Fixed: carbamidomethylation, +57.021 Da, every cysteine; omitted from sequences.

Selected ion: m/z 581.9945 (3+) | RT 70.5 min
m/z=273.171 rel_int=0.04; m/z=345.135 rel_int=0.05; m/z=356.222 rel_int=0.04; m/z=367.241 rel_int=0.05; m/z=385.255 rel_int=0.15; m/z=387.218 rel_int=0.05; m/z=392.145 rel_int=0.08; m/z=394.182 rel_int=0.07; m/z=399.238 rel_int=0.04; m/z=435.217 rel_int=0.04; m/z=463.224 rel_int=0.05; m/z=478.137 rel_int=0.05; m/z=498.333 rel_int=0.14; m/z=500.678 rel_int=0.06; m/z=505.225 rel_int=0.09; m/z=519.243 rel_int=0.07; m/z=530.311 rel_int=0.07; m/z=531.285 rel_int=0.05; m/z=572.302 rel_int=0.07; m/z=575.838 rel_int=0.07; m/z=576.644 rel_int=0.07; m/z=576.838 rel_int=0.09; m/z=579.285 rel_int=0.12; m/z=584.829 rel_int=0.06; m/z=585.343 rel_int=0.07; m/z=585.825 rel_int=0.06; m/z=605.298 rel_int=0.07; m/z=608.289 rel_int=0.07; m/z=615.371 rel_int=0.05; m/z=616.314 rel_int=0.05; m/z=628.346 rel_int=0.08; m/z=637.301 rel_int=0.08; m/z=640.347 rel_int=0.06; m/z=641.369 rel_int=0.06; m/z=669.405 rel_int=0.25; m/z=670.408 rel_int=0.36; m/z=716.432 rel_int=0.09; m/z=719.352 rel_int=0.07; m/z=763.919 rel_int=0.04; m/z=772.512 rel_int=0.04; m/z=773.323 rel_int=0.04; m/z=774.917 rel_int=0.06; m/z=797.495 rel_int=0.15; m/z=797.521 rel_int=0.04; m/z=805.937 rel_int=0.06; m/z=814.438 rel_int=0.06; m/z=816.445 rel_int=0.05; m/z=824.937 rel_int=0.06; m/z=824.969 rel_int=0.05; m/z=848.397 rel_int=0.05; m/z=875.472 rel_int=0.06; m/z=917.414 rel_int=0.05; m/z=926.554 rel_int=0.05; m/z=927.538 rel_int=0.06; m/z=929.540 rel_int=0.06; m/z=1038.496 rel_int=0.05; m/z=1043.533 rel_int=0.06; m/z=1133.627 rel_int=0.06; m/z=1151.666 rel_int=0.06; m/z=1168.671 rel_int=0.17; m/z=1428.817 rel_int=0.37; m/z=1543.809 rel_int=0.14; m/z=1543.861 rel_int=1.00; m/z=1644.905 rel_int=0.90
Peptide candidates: {"VTDFIELEKNGIIPR": "almost certain"}
Modified residues: none
Elemental formula: C79H130N20O24
Calculated mass: 1742.9567 Da
Intensity explained: 52%
Protein: Outer membrane protein TolC (SAMN05444388_102476, A0A1M5JCZ8)
Position in protein: 173-187
Neutral mass: 1742.962 Da
Stretches of unproven order: E6-L7, N10-G11, I13-R15
Peak assignments:
1543.86 y13
1644.91 y14
1428.82 y12
669.41 y6
1168.67 y10
797.50 y7
385.26 y3
498.33 y4
505.23 int DFIE
575.84 y10-H2O^2
584.83 y10^2
641.37 y11^2
814.44 y14-NH3^2
463.22 b4
926.55 y8
763.92 y13-NH3^2

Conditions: The sample was prepared from Flavobacterium johnsoniae. Recorded for this sample: medium: CYE medium. Digestion: trypsin. Tandem mass spectra were obtained on timsTOF Pro.